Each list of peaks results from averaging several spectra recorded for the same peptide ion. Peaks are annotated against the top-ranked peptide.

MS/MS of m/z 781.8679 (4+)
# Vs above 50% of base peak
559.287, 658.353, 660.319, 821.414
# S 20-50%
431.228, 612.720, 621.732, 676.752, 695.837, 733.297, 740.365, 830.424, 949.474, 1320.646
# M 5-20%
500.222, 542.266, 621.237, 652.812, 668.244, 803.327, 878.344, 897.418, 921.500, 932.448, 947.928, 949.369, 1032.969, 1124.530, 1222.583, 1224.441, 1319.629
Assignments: [(431.228, "y4+"), (559.287, "y5+"), (658.353, "y6+"), (821.414, "y7+"), (949.474, "y8+"), (1222.583, "y10+"), (1319.629, "y11+"), (660.319, "y11++"), (695.837, "y12++"), (830.424, "y15++"), (878.344, "b8+"), (1224.441, "b11+"), (612.720, "b11++"), (676.752, "b12++"), (733.297, "b13++"), (542.266, "y5-NH3+"), (932.448, "y8-NH3+"), (668.244, "b12-NH3++")]
Peptide call: DMSADKTEC(+57.02)ADQLVGLAPC(+57.02)LQYVQGQAR
How sure: strong
Other possibilities: none
Chemical formula: C129H210N38O46S3
Bond coverage: 12 of 27

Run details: Source organism: Zea mays. Method used for fragmentation: CID.